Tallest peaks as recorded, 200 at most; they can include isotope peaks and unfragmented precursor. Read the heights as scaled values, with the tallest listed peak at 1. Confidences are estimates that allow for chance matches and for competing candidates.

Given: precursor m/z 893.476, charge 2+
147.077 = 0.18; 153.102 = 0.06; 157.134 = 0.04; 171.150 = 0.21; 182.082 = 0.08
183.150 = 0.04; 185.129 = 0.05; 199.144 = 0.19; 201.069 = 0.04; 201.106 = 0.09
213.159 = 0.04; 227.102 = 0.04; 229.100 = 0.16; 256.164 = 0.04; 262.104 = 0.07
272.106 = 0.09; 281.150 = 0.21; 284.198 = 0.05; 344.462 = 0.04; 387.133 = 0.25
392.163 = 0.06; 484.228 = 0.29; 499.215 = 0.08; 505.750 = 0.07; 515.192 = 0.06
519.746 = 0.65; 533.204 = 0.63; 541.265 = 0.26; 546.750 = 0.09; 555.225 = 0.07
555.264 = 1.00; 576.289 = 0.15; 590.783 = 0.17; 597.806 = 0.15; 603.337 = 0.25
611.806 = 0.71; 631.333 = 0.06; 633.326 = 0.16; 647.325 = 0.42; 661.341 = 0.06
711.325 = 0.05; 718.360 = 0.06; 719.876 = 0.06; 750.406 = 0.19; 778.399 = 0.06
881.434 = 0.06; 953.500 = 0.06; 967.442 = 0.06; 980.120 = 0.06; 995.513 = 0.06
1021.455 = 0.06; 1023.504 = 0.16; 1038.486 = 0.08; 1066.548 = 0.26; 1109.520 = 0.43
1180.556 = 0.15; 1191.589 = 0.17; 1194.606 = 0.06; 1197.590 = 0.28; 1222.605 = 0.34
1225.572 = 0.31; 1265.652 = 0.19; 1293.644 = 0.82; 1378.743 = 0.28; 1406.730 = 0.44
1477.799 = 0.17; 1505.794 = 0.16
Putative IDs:
1. LAPMYYRGAQAAIVVY | very strong
Mods: none
Chemical formula: C84H128N20O21S
Calculated mass: 1784.9284 Da
Bond coverage: 8 of 15
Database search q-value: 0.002
Order not fixed by the main ion series: L1-A2, P3-Y5, Y6-A9, Q10-A11
Assignments: 157.134 (a_2) | 182.082 (y_1) | 185.129 (b_2) | 256.164 (int(AAI)) | 281.150 (y_2) | 284.198 (int(AIV)) | 392.163 (int(PMY)) | 555.225 (int(PMYY)) | 576.289 (b_5) | 611.806 (b_11++) | 647.325 (b_12++) | 711.325 (int(PMYYR)) | 995.513 (a_9) | 1023.504 (b_9) | 1194.606 (a_11) | 1222.605 (b_11) | 1265.652 (a_12) | 1293.644 (b_12) | 1406.730 (b_13) | 1477.799 (a_14) | 1505.794 (b_14)

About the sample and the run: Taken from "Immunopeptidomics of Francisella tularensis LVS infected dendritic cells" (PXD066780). No digest: the peptides were measured without adding a protease. MS/MS acquired on Q Exactive.